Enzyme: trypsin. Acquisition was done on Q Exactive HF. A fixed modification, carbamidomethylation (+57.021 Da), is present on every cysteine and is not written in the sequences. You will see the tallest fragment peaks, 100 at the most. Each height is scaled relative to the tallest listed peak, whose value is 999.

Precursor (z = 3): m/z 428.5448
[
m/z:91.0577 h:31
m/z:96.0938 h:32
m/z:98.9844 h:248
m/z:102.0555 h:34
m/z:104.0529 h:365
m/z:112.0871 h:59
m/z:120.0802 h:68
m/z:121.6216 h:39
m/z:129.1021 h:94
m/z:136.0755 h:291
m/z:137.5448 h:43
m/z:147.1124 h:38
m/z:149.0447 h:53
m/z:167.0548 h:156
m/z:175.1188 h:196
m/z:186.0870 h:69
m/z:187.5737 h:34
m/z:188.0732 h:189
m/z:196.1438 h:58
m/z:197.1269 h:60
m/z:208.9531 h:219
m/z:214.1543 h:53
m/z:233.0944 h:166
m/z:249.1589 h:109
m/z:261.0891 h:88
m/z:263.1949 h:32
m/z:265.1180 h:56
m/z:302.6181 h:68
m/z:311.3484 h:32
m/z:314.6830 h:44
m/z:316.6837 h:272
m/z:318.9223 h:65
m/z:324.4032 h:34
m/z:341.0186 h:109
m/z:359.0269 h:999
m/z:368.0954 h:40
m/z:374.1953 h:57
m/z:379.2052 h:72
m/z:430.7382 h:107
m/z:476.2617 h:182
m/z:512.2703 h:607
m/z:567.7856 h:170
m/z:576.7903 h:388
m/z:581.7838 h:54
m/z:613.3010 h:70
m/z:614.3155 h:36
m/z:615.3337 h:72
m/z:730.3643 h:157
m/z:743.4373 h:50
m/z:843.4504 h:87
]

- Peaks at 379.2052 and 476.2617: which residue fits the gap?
  The gap is 97.0565, which matches proline (P), residue mass 97.0528.

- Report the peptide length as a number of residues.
  Its length is 10 residues.

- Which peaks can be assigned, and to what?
  - y1 +R, 175.1188
- y3 +GF, 379.2052
- y4 +P, 476.2617
- y5++ +R, 316.6837
- y6++ +D, 374.1953
- y7++ +L, 430.7382
- y8++ +Y, 512.2703
- y9++ +E, 576.7903
- b2 +ME, 261.0891
- y5-NH3, 615.3337
- y6-NH3, 730.3643
- y7-NH3, 843.4504
- y9-H2O++, 567.7856
- a2, 233.0944
- immonium E, 102.0555
- immonium M, 104.0529
- immonium R-NH3, 112.0871
- immonium F, 120.0802
- immonium Y, 136.0755

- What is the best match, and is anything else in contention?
  MEYLDRPGFR, 0.99

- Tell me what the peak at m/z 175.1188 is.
  The m/z 175.1188 peak is y1, meaning the last residue (R), charge 1+.

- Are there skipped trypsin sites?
  No, none.

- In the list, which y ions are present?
  y1, y3, y4, y5, y6, y7, y8 and y9.